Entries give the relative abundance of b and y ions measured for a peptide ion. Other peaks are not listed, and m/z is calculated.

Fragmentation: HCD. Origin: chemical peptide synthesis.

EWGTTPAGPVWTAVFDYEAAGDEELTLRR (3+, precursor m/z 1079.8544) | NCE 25
175.12	8	y1
316.13	13	b2
373.15	9	b3
458.76	4	y7++
575.25	8	b5
743.34	4	b7
761.88	4	y13++
916.52	14	y7
977.98	3	y17++
1028.50	12	y18++
1121.54	13	y19++
1171.08	4	y20++
1219.60	31	y21++
1248.11	24	y22++
1283.61	11	b12
1283.63	11	y23++
1332.16	100	y24++
1453.71	4	b14
1461.72	12	y27++

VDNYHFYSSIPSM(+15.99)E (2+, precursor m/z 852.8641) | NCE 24
148.06	1	y1
215.10	1	b2
295.10	10	y2
329.15	1	b3
382.13	5	y3
479.18	100	y4
492.21	1	b4
592.26	2	y5
613.78	1	b10++
629.27	3	b5
662.30	1	b11++
679.30	1	y6
705.82	1	b12++
766.33	1	y7
776.34	5	b6
779.34	1	b13++
929.39	1	y8
939.40	5	b7
1026.43	5	b8
1076.46	1	y9
1113.46	5	b9
1213.52	1	y10
1226.55	18	b10
1323.60	1	b11
1376.58	1	y11
1410.63	1	b12
1490.63	1	y12
1557.67	1	b13

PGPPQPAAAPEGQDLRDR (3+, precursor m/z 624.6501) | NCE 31
155.08	19	b2
175.12	9	y1
252.13	6	b3
280.17	8	y4++
290.15	1	y2
349.19	3	b4
430.22	7	y7++
477.25	8	b5
543.27	7	y9++
559.33	3	y4
574.30	1	b6
578.79	4	y10++
614.31	4	y11++
645.34	1	b7
649.83	4	y12++
698.35	100	y13++
716.37	1	b8
762.38	8	y14++
787.41	1	b9
802.42	3	y6
810.91	69	y15++
849.42	1	b17++
859.43	8	y16++
859.44	8	y7
887.95	17	y17++
1013.51	1	b11
1085.53	2	y9

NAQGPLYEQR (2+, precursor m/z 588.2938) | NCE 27
175.12	4	y1
186.09	25	b2
303.18	11	y2
314.15	33	b3
371.17	11	b4
403.21	14	y6++
431.72	6	y7++
432.22	23	y3
468.22	1	b5
495.75	17	y8++
531.27	4	y9++
581.30	1	b6
595.28	24	y4
708.37	4	y5
744.37	1	b7
805.42	45	y6
862.44	100	y7
873.41	1	b8
990.50	23	y8
1001.47	1	b9
1061.54	1	y9

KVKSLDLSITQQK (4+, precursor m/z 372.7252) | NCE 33
138.09	3	y2++
147.11	100	y1
228.17	8	b2
252.64	6	y4++
275.17	26	y2
336.21	12	b6++
392.75	8	b7++
403.23	14	y3
436.27	8	b8++
443.30	4	b4
504.28	65	y4
556.38	6	b5
617.36	4	y5
671.41	18	b6
784.49	6	b7
871.52	17	b8

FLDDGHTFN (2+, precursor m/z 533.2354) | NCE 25
133.06	9	y1
261.16	30	b2
280.13	2	y2
376.19	5	b3
381.18	1	y3
393.67	1	b7++
459.70	4	y8++
467.21	1	b8++
491.21	2	b4
518.24	1	y4
575.26	5	y5
685.29	2	b6
690.28	9	y6
786.34	4	b7
805.31	100	y7
918.40	17	y8
933.41	8	b8

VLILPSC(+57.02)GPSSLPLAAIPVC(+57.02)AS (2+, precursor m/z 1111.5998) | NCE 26
213.16	9	b2
326.24	27	b3
337.12	18	y3
439.33	8	b4
533.24	100	y5
646.32	10	y6
998.53	8	y10
1111.58	5	b11
1224.67	20	b12
1434.80	3	b14
1505.84	3	b15
1576.88	10	b16
1689.96	22	b17

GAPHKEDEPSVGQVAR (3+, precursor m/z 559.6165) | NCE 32
129.07	11	b2
175.12	13	y1
226.12	11	b3
246.16	6	y2
315.19	4	y6++
345.22	8	y3
368.17	4	b7++
407.23	37	y8++
432.70	7	b8++
473.28	12	y4
481.22	6	b9++
524.74	14	b10++
530.30	100	y5
574.27	7	b11++
620.32	5	b6
629.37	29	y6
657.84	6	y12++
716.40	33	y7
726.37	9	y13++
735.34	8	b7
774.89	14	y14++
813.46	28	y8
864.38	16	b8